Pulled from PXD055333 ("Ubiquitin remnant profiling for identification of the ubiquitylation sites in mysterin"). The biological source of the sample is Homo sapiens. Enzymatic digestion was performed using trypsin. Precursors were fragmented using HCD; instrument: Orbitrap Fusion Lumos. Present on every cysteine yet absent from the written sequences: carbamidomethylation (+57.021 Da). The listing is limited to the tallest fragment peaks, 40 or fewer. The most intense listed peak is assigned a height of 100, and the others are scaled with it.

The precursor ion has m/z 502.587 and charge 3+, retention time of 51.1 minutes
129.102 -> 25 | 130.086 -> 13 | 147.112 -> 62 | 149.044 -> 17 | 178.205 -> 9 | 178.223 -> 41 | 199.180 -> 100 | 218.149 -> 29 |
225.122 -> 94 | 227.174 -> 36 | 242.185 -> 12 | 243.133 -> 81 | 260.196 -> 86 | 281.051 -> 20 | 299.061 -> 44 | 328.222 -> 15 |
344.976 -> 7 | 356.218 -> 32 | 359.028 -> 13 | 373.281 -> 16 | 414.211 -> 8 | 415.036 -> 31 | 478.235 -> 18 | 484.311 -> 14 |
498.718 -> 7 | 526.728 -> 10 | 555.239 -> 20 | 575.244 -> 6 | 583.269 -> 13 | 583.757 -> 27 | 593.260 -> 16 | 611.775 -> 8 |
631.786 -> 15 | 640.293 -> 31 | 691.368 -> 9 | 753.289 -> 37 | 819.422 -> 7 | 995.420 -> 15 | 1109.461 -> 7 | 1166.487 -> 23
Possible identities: {"LLLGNK(gg)CDMEAK": "99%"}
Modifications: a diglycine remnant of ubiquitin on K6 | Monoisotopic mass: 1504.7378 Da | Backbone bonds with an ion: 9 of 11 | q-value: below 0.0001 | Species: Homo sapiens | Observed mass: 1504.739 Da
Matched peaks:
129.102 -> 25 "y1-H2O" | 130.086 -> 13 "y1-NH3" | 147.112 -> 62 "y1" | 149.044 -> 17 "?" | 178.205 -> 9 "?" | 178.223 -> 41 "?" | 199.180 -> 100 "a2" | 218.149 -> 29 "y2" |
225.122 -> 94 "?" | 227.174 -> 36 "b2" | 242.185 -> 12 "?" | 243.133 -> 81 "?" | 260.196 -> 86 "?" | 281.051 -> 20 "?" | 299.061 -> 44 "?" | 328.222 -> 15 "?" |
344.976 -> 7 "?" | 356.218 -> 32 "?" | 359.028 -> 13 "?" | 373.281 -> 16 "?" | 414.211 -> 8 "internal GNK(gg)" | 415.036 -> 31 "?" | 478.235 -> 18 "y4" | 484.311 -> 14 "?" |
498.718 -> 7 "?" | 526.728 -> 10 "?" | 555.239 -> 20 "y8²⁺" | 575.244 -> 6 "y5-H2O" | 583.269 -> 13 "?" | 583.757 -> 27 "y9²⁺" | 593.260 -> 16 "y5" | 611.775 -> 8 "?" |
631.786 -> 15 "y10-NH3²⁺" | 640.293 -> 31 "y10²⁺" | 691.368 -> 9 "?" | 753.289 -> 37 "y6" | 819.422 -> 7 "?" | 995.420 -> 15 "y7" | 1109.461 -> 7 "y8" | 1166.487 -> 23 "y9"